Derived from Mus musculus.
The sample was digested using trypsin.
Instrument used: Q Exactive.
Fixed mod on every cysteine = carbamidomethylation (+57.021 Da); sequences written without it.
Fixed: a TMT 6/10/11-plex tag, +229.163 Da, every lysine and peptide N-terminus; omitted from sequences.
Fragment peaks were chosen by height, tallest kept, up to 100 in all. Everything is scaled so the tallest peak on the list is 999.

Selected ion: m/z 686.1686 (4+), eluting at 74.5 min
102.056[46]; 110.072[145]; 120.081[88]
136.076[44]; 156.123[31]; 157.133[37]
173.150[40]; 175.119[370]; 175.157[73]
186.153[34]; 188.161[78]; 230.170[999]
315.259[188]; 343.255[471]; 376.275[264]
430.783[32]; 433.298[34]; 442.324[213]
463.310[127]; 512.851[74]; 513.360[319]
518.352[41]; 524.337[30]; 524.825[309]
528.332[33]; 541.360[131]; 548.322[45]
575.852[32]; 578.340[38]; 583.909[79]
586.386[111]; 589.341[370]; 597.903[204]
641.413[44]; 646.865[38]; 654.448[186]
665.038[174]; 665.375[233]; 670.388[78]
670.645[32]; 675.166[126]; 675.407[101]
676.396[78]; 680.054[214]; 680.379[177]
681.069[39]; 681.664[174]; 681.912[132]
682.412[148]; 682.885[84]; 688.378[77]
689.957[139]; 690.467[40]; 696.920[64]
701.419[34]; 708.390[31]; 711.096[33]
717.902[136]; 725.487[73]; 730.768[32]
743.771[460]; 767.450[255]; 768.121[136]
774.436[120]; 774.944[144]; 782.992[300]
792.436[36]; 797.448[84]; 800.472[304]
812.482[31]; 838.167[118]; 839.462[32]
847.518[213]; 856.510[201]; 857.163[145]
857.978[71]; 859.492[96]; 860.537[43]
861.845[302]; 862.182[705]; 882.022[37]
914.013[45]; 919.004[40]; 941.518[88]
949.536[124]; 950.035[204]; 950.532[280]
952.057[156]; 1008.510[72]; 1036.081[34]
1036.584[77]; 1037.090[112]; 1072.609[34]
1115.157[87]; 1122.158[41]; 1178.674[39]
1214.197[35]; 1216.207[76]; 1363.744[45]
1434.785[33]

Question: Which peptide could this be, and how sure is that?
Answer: {"IVAPGKGILAADESTGSIAKR": "99%"}

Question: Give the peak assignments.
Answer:
imm(E) 102.06
y1 175.12
whole tag 230.17
a1 315.26
b1 343.26
y6^2 430.78
b2 442.32
b6^2 512.85
b3 513.36
y8^2 524.83
b7^2 541.36
y3-17 586.39
y9^2 589.34
b8^2 597.90
y10^2 646.87
b9^2 654.45
p-18^4 681.66
p-17^4 681.91
b10^2 689.96
y12^2 717.90
b11^2 725.49
y18^3 743.77
y19^3 767.45
y13^2 774.44
y13^2 isotope 774.94
b12^2 782.99
y20^3 800.47
b13^2 847.52
b20^3 856.51
y15^2 859.49
b14-18^2 882.02
y18^2 1115.16
y11 1363.74
y12 1434.79

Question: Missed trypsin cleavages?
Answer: No cut occurred after K6 and K20, so the count is 2.

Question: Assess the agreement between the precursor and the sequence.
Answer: With a calculated m/z of 686.1678, the error comes to +1.2 ppm.